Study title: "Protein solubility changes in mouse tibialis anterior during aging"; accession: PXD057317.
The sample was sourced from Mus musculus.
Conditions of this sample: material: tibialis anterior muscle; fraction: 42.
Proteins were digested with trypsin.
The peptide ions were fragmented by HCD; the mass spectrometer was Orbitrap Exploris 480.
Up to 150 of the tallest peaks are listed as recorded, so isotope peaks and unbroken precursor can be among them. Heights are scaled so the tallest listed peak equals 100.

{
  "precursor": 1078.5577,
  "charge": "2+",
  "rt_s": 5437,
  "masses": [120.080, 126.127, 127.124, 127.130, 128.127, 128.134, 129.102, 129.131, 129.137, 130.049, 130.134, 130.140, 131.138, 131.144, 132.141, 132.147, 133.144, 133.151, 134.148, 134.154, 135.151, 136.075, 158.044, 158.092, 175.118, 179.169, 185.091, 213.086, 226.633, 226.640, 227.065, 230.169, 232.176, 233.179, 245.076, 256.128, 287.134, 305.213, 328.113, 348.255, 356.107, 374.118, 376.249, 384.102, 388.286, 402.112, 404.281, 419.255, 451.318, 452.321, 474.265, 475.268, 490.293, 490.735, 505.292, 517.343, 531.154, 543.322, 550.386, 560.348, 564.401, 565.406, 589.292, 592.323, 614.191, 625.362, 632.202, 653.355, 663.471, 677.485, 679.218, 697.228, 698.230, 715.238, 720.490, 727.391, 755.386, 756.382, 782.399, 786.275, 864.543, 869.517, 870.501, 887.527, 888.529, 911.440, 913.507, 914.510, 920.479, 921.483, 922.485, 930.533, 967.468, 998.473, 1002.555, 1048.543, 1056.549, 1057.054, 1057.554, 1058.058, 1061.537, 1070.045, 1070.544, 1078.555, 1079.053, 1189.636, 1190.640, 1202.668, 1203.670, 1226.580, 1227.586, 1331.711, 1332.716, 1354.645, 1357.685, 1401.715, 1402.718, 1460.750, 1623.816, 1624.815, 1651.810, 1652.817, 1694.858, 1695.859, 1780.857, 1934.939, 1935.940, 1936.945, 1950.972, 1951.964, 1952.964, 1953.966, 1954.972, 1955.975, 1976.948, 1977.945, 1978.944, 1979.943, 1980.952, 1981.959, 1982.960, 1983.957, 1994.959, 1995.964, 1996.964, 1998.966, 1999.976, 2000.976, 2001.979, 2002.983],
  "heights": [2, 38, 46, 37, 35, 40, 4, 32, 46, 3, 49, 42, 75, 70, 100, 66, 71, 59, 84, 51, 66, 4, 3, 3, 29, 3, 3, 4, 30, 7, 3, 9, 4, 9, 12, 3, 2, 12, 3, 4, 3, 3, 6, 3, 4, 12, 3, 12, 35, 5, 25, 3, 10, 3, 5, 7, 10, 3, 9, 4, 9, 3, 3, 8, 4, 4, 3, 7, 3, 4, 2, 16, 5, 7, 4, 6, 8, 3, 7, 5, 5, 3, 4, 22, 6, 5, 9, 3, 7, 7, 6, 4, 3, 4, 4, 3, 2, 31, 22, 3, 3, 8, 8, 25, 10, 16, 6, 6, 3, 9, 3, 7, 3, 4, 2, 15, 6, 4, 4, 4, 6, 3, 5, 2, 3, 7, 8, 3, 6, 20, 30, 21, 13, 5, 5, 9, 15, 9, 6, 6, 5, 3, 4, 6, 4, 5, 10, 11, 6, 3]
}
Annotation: y_1 +R 175.118, y_4 +VAE 474.265, y_5 +D 589.292, y_11 1189.636, y_13 +PD 1401.715, y_15 +SY 1651.810, y_16 +E 1780.857, b_1 +[+304.2071]-A 376.249, b_2 +E 505.292, b_3 +S 592.323, b_4 +Y 755.386, b_6 +PD 967.468, y_1-NH3 158.092, y_2-NH3 287.134, a_1 348.255, a_4 727.391, p-NH3^2 1070.045, p^2 1078.555, Y immonium 136.075, whole tag 305.213, tag reporter 126.127, tag reporter 127.124, tag reporter 127.130, tag reporter 128.127, tag reporter 128.134, tag reporter 129.131, tag reporter 129.137, tag reporter 130.134, tag reporter 130.140, tag reporter 131.138, tag reporter 131.144, tag reporter 132.141, tag reporter 132.147, tag reporter 133.144, tag reporter 133.151, tag reporter 134.148, tag reporter 134.154, tag reporter 135.151, y_4 isotope 475.268, b_4 isotope 756.382, p-NH3^2 isotope 1070.544, p^2 isotope 1079.053, y_11 isotope 1190.640, y_13 isotope 1402.718, y_15 isotope 1652.817
Call: [+304.2071]-AESYPDSSTLVIDVAER [90%]
Calculated mass: 2155.0969 Da
Error: +1.8 ppm
Matched intensity: 62%
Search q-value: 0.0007
Species: Mus musculus
Measured neutral mass: 2155.101 Da
Stretches of unproven order: P5-D6, S7-I12, V14-E16